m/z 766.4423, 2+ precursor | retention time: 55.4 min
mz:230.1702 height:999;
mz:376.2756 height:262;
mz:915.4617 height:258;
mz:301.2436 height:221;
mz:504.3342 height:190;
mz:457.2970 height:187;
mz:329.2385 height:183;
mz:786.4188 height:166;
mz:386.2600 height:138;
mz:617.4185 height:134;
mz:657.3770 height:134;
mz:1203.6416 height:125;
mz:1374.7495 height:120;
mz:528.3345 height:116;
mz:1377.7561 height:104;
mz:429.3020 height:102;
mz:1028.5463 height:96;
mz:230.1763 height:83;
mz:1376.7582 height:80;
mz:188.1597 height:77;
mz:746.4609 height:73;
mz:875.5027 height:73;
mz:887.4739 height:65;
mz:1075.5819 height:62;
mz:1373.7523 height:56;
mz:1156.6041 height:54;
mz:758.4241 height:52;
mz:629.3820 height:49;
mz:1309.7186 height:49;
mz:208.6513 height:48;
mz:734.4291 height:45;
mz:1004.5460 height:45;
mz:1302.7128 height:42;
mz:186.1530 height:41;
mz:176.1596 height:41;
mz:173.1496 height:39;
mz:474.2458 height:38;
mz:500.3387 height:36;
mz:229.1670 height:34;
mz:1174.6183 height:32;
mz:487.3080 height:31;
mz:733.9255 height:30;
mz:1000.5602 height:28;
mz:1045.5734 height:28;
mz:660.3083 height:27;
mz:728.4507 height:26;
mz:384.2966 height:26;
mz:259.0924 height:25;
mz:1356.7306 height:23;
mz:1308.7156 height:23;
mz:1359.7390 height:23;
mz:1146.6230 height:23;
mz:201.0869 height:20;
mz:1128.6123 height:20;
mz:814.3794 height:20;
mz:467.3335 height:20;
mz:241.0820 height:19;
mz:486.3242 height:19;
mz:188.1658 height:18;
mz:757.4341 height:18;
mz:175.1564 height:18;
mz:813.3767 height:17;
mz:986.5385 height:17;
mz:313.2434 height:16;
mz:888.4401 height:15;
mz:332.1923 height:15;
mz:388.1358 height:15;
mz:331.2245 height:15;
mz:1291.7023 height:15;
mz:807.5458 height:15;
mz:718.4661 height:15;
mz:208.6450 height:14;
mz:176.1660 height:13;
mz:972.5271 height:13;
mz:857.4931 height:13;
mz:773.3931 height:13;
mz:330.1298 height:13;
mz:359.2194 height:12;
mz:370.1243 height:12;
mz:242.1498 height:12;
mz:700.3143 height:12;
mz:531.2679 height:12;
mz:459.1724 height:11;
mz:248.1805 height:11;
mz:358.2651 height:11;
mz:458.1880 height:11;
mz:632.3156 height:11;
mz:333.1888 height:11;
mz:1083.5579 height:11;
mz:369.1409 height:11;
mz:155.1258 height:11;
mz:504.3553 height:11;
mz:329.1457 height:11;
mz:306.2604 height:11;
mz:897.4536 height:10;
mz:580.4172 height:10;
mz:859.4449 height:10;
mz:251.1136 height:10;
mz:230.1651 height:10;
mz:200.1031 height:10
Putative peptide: [+229.1629]-VGAAEEELQK[+229.1629] [very strong]
Modified residues: a TMT 6/10/11-plex tag on the N-terminus and a TMT 6/10/11-plex tag on K10
Molecular formula: C61[13C]8H116N14[15N]2O22
Bonds covered: 9 of 9
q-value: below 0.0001
Protein match: Ribosome-binding protein 1 (RRBP1, Q9P2E9)
Location: 1160-1169
Species: Homo sapiens
Stretches of unproven order: none
What each peak is: 200.1031 (internal-GAA), 201.0869 (internal-AE), 230.1702 (cleaved tag), 241.0820 (internal-EE-H2O), 242.1498 (internal-LQ), 259.0924 (internal-EE), 301.2436 (a1), 329.1457 (internal-GAAE), 329.2385 (b1), 330.1298 (internal-AEE), 358.2651 (a2), 370.1243 (internal-EEE-H2O), 376.2756 (y1), 386.2600 (b2), 388.1358 (internal-EEE), 429.3020 (a3), 457.2970 (b3), 459.1724 (internal-AEEE), 486.3242 (y2-H2O), 487.3080 (y2-NH3), 500.3387 (a4), 504.3342 (y2), 528.3345 (b4), 617.4185 (y3), 629.3820 (a5), 657.3770 (b5), 728.4507 (y4-H2O), 746.4609 (y4), 757.4341 (prec-H2O^2+), 758.4241 (a6), 786.4188 (b6), 857.4931 (y5-H2O), 875.5027 (y5), 897.4536 (b7-H2O), 915.4617 (b7), 986.5385 (y6-H2O), 1004.5460 (y6), 1028.5463 (b8), 1075.5819 (y7), 1128.6123 (y8-H2O), 1146.6230 (y8), 1156.6041 (b9), 1203.6416 (y9)

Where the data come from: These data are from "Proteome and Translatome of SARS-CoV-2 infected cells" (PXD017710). The origin of the sample is Homo sapiens. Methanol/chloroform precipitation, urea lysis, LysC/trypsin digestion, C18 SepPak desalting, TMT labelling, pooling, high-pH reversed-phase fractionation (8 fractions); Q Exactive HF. Protease used: trypsin. Note that the data were acquired on Q Exactive HF with HCD fragmentation.